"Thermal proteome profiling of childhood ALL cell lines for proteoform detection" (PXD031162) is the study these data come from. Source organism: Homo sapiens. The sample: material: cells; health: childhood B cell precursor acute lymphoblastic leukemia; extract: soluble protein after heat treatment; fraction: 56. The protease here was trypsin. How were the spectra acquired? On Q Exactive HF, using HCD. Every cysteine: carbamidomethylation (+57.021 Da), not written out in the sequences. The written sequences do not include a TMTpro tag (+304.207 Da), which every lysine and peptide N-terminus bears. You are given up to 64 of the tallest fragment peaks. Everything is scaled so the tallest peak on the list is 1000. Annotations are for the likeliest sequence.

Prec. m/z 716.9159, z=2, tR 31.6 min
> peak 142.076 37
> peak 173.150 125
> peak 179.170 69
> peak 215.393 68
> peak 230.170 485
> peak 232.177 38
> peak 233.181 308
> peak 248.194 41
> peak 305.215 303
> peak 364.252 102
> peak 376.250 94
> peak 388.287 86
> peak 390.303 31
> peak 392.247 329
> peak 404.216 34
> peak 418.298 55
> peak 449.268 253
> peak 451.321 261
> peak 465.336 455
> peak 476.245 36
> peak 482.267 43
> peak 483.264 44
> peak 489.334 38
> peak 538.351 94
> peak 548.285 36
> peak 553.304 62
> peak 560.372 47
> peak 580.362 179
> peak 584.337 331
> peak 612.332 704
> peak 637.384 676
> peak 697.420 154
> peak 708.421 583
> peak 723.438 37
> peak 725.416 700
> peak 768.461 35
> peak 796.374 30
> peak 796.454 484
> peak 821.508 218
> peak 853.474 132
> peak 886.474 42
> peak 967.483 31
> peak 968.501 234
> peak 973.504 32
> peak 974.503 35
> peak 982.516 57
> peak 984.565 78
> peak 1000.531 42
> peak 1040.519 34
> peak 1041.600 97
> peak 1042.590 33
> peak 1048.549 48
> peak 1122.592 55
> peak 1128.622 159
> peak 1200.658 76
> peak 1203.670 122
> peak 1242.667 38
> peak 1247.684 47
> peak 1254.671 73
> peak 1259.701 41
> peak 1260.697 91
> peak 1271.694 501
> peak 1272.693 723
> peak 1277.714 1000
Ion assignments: none made
Peptide call: not identified